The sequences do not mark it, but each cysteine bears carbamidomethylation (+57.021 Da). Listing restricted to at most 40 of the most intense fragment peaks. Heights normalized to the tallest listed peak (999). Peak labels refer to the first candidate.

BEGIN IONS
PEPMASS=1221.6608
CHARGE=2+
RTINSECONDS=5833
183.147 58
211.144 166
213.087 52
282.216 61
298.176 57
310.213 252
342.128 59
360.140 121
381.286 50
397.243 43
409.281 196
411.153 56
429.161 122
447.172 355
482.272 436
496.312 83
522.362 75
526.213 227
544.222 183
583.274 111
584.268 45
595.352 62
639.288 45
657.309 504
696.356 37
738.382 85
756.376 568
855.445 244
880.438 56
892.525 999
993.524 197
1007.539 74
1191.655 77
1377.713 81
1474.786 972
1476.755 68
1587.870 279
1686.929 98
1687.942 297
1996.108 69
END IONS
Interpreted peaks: 482.272 [y4], 595.352 [y5 +I], 892.525 [y8 +PSL], 1007.539 [y9 +D], 1191.655 [y11 +AI], 1474.786 [y14 +PGE], 1587.870 [y15 +L], 1686.929 [y16 +V], 360.140 [b3 +[Acetyl]-STE], 447.172 [b4 +S], 544.222 [b5 +P], 657.309 [b6 +L], 756.376 [b7 +V], 855.445 [b8 +V], 213.087 [b2-H2O], 342.128 [b3-H2O], 429.161 [b4-H2O], 526.213 [b5-H2O], 639.288 [b6-H2O], 183.147 [PL-CO internal], 211.144 [PL internal], 298.176 [SPL internal], 310.213 [PLV internal], 397.243 [SPLV internal], 409.281 [PLVV internal], 522.362 [PLVVL internal], 583.274 [PGEAID internal]
Leading candidate: [Acetyl]-STESPLVVLPGEAIDPSLIPTHK
Posterior probability: 99%
Runners-up: none found
PTMs: acetylation on the N-terminus | Mass error: +0.7 ppm | Intensity explained: 84% | Cleavages seen: 12 of 22 | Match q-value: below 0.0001 | Organism: Sordaria macrospora | Order taken from the database: S1-E3, P10-E12, A13-I14, P16-L18, P20-K23

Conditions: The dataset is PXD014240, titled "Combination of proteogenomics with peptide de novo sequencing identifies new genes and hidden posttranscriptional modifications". This one is from Sordaria macrospora. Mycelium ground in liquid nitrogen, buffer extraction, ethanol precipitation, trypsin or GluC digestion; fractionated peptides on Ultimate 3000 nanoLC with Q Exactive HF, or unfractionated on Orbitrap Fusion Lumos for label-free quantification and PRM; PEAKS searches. Experimental condition: strain: R19027 (wild type); genotype: wild type; genome: PRJNA391581; material: mycelium; time: 7 days; medium: BMM liquid medium; method: trypsin digestion, pH 8. Cleavage enzyme: trypsin.